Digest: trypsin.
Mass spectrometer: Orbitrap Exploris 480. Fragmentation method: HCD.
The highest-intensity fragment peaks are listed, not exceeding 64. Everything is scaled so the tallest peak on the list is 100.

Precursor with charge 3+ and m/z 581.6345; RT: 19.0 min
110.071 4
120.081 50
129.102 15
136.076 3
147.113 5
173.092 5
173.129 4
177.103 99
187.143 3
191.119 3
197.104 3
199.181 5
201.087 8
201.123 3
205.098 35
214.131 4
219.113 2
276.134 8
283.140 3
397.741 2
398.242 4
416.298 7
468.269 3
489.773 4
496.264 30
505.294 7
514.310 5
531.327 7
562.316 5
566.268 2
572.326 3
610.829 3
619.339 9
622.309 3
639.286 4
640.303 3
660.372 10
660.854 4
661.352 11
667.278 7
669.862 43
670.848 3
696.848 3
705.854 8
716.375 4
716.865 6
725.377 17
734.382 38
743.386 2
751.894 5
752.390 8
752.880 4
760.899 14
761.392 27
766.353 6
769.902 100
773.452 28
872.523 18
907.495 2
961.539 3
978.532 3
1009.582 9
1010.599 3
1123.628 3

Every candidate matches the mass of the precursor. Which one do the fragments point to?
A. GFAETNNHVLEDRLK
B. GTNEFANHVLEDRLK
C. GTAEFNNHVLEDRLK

Answer A: GFAETNNHVLEDRLK. Matched b and y ions per candidate: 16 for A, 10 for B and 11 for C.

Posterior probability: 0.99
Annotated peaks: 110.071 [H immonium]; 120.081 [F immonium]; 129.102 [y1-H2O]; 147.113 [y1]; 173.092 [internal AE-CO]; 177.103 [a2]; 191.119 [internal FA-CO]; 201.087 [internal AE]; 205.098 [b2]; 219.113 [internal FA]; 276.134 [b3]; 416.298 [y3]; 505.294 [y8^2+]; 531.327 [y4]; 562.316 [y9^2+]; 610.829 [y10-NH3^2+]; 619.339 [y10^2+]; 660.372 [y5]; 660.854 [y11-H2O^2+]; 661.352 [y11-NH3^2+]; 669.862 [y11^2+]; 725.377 [y12-H2O^2+]; 734.382 [y12^2+]; 760.899 [y13-H2O^2+]; 761.392 [y13-NH3^2+]; 769.902 [y13^2+]; 773.452 [y6]; 872.523 [y7]; 1009.582 [y8]; 1123.628 [y9]